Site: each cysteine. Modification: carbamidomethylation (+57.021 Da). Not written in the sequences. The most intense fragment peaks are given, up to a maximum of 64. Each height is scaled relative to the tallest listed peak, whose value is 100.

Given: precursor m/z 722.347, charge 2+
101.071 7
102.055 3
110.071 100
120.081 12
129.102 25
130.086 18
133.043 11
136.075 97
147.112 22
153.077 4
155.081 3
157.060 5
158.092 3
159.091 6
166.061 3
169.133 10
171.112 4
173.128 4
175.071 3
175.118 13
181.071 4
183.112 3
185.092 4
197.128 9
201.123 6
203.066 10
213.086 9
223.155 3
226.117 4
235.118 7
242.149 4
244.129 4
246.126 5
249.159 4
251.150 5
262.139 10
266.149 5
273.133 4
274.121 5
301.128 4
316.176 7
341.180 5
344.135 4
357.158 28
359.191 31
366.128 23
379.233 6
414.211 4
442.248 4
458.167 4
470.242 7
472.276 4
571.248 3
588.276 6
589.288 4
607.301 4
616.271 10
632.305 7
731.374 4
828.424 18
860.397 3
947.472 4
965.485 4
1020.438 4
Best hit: SDYIHPVCLPDK (99%)
Mods: only the fixed ones; Molecular formula: C64H98N16O20S; Matched intensity: 78%; Backbone bonds with an ion: 10 of 11; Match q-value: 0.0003; Neutral mass: 1442.679 Da; Peptide ends: one end was not made by the enzyme
Ions assigned:
110.071	Imm-H
136.075	Imm-Y
359.191	y3
357.158	internal PVC
129.102	y1-H2O
366.128	b3
147.112	y1
828.424	y7
130.086	y1-NH3
133.043	Imm-C(cam)
203.066	b2
262.139	y2
616.271	b5
169.133	internal PV-CO
213.086	internal PD
197.128	internal PV
632.305	y5
470.242	internal PVCL
235.118	internal HP
588.276	a5
251.150	internal IH
341.180	y3-H2O
246.126	internal CL-CO
274.121	internal CL
185.092	internal PD-CO
947.472	y8-H2O
414.211	internal YIH
472.276	y4
244.129	y2-H2O
731.374	y6
965.485	y8
223.155	internal IH-CO
175.071	a2

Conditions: Species of origin: Rattus norvegicus. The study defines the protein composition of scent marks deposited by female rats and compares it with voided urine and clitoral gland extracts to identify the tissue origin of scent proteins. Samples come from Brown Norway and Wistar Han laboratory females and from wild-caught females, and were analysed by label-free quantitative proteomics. Sample details: method: nanoLC-MS/MS, data-dependent acquisition, label-free. The protease here was trypsin.